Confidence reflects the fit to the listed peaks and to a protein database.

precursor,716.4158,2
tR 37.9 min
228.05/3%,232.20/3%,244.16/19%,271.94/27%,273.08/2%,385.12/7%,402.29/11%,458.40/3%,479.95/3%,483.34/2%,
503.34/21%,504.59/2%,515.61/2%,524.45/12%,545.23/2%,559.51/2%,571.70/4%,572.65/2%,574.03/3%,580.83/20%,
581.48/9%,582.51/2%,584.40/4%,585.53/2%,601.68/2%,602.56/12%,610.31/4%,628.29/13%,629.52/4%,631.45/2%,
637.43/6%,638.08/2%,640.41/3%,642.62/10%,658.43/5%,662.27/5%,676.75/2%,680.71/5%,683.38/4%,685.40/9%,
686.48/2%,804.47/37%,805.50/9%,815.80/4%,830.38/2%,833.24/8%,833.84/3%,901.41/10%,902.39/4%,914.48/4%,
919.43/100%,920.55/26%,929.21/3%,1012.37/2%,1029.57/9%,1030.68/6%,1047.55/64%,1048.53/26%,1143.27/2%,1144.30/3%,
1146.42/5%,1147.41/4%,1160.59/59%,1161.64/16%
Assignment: [Carbamidomethyl]-TLLKDTTVTGLGR - 85%
Modifications: carbamidomethylation on the N-terminus; Formula: C61H110N18O21; Precursor mass error: +5.4 ppm; Share of listed intensity explained: 78%; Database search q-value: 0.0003; Measured neutral mass: 1430.817 Da; Order taken from the database: G10-L11, G12-R13
Matched peaks: y9 919.43 | y10 1047.55 | y11 1160.59 | y8 804.47 | b2 271.94 | y10 13C 1048.53 | y9 13C 920.55 | y5 503.34 | y11^2 580.83 | a2 244.16 | y11 13C 1161.64 | b5 628.29 | y10^2 524.45 | y6 602.56 | y4 402.29 | y9-18 or a8 901.41 | y8 13C 805.50 | y7-18 685.40 | y10-18 1029.57 | y12^2 637.43 | b5-18 610.31 | y6-18 584.40 | y2 232.20 | b7 830.38

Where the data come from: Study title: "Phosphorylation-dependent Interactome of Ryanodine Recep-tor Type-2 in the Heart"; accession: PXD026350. Sample from Mus musculus. Sample details: material: heart ventricle lysate. Proteolytic enzyme: trypsin. The peptide ions were fragmented by CID; the mass spectrometer was LTQ Orbitrap Discovery. Fragment m/z values are accurate only to about 0.5.